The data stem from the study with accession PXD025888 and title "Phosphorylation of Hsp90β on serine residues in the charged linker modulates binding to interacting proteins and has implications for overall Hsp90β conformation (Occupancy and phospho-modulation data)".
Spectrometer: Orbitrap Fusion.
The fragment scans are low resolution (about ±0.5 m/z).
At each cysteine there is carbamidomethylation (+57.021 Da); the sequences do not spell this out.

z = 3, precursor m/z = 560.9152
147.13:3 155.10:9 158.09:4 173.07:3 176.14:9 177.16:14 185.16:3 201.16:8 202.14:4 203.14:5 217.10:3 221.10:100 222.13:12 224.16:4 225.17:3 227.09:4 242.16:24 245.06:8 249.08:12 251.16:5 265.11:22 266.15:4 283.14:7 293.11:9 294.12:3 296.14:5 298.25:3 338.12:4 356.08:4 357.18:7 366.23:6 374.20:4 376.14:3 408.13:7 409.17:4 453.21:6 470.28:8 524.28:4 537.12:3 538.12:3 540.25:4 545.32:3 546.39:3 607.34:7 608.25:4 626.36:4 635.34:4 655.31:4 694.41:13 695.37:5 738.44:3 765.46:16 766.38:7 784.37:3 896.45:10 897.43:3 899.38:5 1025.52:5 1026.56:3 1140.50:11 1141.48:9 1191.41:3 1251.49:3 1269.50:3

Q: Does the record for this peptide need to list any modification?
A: Yes. Modification list: a heavy SILAC label on K14.

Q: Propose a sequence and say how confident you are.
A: TFYEDEMASHLDSK[+8.0142] (firm, 99%)

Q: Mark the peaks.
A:
155.10,y1
242.16,y2
357.18,y3
470.28,y4
607.34,y5
694.41,y6
765.46,y7
896.45,y8
1025.52,y9
1140.50,y10
1269.50,y11
635.34,y11++
249.08,b2
224.16,y2-H2O
453.21,y4-NH3
221.10,a2
695.37,y6 isotope
766.38,y7 isotope
897.43,y8 isotope
1026.56,y9 isotope
1141.48,y10 isotope

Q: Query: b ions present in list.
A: b2.